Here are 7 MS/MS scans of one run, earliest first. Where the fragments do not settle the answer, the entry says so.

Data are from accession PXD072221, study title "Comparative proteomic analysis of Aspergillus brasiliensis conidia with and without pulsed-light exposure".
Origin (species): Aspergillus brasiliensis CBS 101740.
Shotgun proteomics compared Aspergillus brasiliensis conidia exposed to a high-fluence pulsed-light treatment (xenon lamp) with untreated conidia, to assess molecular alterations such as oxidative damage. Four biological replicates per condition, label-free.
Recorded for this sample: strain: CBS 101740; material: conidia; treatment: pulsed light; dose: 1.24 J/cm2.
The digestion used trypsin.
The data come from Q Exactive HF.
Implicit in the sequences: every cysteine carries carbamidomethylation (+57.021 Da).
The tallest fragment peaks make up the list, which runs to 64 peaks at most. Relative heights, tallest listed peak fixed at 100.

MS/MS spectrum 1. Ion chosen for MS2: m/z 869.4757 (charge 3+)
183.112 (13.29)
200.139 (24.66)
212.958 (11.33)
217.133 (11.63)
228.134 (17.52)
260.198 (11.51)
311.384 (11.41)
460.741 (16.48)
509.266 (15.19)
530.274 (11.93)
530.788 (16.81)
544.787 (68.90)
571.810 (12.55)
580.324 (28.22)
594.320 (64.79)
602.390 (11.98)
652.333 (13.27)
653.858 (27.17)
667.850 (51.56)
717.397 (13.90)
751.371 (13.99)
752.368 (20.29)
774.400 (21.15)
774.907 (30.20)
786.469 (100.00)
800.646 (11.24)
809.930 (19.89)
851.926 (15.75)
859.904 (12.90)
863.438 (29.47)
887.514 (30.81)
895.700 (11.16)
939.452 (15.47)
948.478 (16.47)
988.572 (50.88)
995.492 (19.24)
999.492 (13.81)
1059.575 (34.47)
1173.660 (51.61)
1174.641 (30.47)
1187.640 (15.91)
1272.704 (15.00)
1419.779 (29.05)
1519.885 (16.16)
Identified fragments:
y2	260.198
b9²⁺	460.741
b10²⁺	509.266
b11²⁺	544.787
b12²⁺	594.320
y6	602.390
b13²⁺	667.850
b14²⁺	717.397
b15²⁺	774.400
b15²⁺ M+1	774.907
y8	786.469
b16²⁺	809.930
b17-NH3²⁺	851.926
y9	887.514
y10	988.572
y12	1173.660
b12	1187.640
y13	1272.704
y14	1419.779
Peptide call: KPVAAVCHGPAVFVNATTPSGTALLK
Probability: 90%

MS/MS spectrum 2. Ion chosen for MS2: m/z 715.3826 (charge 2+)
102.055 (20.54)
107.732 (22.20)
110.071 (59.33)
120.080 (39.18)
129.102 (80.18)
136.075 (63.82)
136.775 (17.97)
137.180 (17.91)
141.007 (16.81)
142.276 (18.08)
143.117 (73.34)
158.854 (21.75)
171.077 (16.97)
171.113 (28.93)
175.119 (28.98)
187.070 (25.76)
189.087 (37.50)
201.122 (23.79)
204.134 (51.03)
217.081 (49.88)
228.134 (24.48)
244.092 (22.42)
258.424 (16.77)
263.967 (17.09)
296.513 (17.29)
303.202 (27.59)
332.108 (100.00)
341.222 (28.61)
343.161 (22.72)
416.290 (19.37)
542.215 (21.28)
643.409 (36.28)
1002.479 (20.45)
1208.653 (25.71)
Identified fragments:
Imm-E	102.055
y1-H2O	129.102
a2	189.087
y2	204.134
b2	217.081
y3	303.202
b3	332.108
int(DQV)	343.161
y4	416.290
y6	643.409
Peptide call: SEDLDQVVQLVGK
Probability: 90%

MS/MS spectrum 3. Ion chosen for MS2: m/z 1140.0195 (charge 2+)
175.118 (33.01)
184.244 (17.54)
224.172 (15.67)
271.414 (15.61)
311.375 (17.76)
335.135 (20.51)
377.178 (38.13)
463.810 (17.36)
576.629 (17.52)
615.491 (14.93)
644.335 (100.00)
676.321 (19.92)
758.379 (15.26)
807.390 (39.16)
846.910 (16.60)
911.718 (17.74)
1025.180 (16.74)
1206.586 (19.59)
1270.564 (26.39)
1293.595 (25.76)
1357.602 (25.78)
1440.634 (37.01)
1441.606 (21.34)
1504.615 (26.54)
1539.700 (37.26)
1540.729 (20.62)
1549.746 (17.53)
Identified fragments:
y1	175.118
int(YGN)	335.135
y3	377.178
y6	644.335
b6	676.321
b7-NH3	758.379
y7	807.390
y12	1270.564
y13-CH4SO	1293.595
y13	1357.602
y14-CH4SO	1440.634
y14	1504.615
y15-CH4SO	1539.700
Peptide call: DLYGNIVM[Oxidation]SGGTTM[Oxidation]YPGISDR
Probability: 90%

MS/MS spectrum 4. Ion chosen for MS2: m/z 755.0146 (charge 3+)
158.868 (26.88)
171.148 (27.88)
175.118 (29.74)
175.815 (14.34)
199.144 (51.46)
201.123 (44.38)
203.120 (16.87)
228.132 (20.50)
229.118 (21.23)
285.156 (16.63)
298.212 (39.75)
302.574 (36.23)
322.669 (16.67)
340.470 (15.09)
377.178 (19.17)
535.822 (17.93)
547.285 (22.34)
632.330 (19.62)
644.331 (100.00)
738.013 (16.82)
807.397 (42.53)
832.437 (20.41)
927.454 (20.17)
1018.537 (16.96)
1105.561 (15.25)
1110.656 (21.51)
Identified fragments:
y1	175.118
a2	201.123
int(NI)	228.132
b2	229.118
int(GNI)	285.156
y6²⁺	322.669
y3	377.178
y5	547.285
y6	644.331
y7	807.397
Peptide call: DLYGNIVMSGGTTM[Oxidation]YPGISDR
Probability: 55%
Close rivals: DLYGNIVM[Oxidation]SGGTTMYPGISDR (35%)

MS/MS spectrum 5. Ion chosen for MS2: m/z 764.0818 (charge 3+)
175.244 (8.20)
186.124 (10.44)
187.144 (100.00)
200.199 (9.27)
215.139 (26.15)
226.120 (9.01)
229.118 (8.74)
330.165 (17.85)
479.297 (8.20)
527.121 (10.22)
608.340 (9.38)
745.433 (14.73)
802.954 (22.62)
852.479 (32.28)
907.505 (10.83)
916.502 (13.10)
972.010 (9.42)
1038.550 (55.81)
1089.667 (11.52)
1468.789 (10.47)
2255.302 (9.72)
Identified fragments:
int(GK)	186.124
a2	187.144
b2	215.139
int(LD)	229.118
b3	330.165
y4	479.297
y5	608.340
y13²⁺	745.433
y14²⁺	802.954
y15²⁺	852.479
y16-H2O²⁺	907.505
y16²⁺	916.502
y18²⁺	1038.550
y9	1089.667
Peptide call: TLDEQVDATLDRLLVEFGKK
Probability: 90%

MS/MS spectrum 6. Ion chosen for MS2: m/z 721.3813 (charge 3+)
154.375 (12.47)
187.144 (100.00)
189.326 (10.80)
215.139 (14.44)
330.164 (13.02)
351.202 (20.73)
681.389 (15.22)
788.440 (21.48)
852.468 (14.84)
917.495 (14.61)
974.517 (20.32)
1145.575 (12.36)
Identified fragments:
a2	187.144
b2	215.139
b3	330.164
y3	351.202
y12²⁺	681.389
y14²⁺	788.440
y15²⁺	852.468
Peptide call: TLDEQVDATLDRLLVEFGK
Probability: 90%

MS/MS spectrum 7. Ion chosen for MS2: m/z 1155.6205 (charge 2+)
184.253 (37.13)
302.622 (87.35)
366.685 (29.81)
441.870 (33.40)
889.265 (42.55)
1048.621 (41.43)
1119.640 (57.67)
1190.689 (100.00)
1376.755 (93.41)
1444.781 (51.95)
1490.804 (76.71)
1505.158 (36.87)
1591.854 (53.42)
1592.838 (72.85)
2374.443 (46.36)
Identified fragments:
y10	1048.621
y11	1119.640
y12	1190.689
y13	1376.755
y14	1490.804
y15	1591.854
Peptide call: YGITNGLTNWAAAYATGLLLAR
Probability: 90%